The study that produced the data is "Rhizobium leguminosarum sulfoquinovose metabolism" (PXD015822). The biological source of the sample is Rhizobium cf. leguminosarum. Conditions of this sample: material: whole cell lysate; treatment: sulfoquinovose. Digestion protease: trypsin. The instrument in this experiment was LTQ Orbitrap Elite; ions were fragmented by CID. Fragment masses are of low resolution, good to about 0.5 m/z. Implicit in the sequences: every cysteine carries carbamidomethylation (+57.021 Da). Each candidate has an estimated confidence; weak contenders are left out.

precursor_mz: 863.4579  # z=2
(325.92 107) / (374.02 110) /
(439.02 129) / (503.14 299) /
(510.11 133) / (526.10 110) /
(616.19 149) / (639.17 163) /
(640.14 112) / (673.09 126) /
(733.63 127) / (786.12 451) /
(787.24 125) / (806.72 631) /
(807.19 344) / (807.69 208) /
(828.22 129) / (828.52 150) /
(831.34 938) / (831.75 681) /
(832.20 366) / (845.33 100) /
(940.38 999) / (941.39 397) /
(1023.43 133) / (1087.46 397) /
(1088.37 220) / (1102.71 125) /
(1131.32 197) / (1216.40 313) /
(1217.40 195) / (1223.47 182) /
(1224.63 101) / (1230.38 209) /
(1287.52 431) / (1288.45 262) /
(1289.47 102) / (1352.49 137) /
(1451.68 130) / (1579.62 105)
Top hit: IPEVAEM(+15.99)PNLIEVQK, 0.99
Chemical formula: C76H128N18O25S
Monoisotopic mass: 1724.9019 Da
Explained intensity: 59%
Backbone bonds with an ion: 10 of 14
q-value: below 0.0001
Residues the ladder does not order: P2-V4, P8-L10
Annotated peaks:
* 374.02 = y_3+
* 439.02 = b_4+
* 503.14 = y_4+
* 510.11 = b_5+
* 616.19 = y_5+
* 639.17 = b_6+
* 786.12 = b_7+
* 787.24 = b_7+ isotope
* 806.72 = y_14++
* 940.38 = y_8+
* 941.39 = y_8+ isotope
* 1087.46 = y_9+
* 1088.37 = y_9+ isotope
* 1216.40 = y_10+
* 1217.40 = y_10+ isotope
* 1223.47 = b_11+
* 1224.63 = b_11+ isotope
* 1287.52 = y_11+
* 1288.45 = y_11+ isotope
* 1352.49 = b_12+
* 1451.68 = b_13+
* 1579.62 = b_14+